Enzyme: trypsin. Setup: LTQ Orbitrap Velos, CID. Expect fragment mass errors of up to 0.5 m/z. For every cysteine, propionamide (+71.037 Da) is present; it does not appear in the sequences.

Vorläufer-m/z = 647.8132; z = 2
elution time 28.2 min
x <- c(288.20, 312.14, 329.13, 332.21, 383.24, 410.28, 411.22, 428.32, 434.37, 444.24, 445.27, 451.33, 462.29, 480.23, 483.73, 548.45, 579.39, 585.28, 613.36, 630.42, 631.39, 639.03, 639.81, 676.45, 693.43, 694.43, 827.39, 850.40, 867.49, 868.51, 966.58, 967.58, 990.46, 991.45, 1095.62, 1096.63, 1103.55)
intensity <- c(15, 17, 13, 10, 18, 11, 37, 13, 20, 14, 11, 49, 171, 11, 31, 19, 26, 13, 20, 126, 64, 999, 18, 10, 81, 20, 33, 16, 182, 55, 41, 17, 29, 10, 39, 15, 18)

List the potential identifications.
- QAEVCNQYLR | 99%

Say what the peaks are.
411.22 (b4-17), 451.33 (y3), 483.73 (y7^2+), 579.39 (y4), 639.03 (prec-18^2+), 693.43 (y5), 694.43 (y5 isotope), 827.39 (b7-17), 867.49 (y6), 868.51 (y6 isotope), 966.58 (y7), 967.58 (y7 isotope), 990.46 (b8-17), 991.45 (b8-17 isotope), 1095.62 (y8), 1096.63 (y8 isotope)

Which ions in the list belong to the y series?
y3, y4, y5, y6, y7 and y8.

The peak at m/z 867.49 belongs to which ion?
The peak at m/z 867.49 is assigned to y6, which represents the last 6 residues (CNQYLR), charge 1+.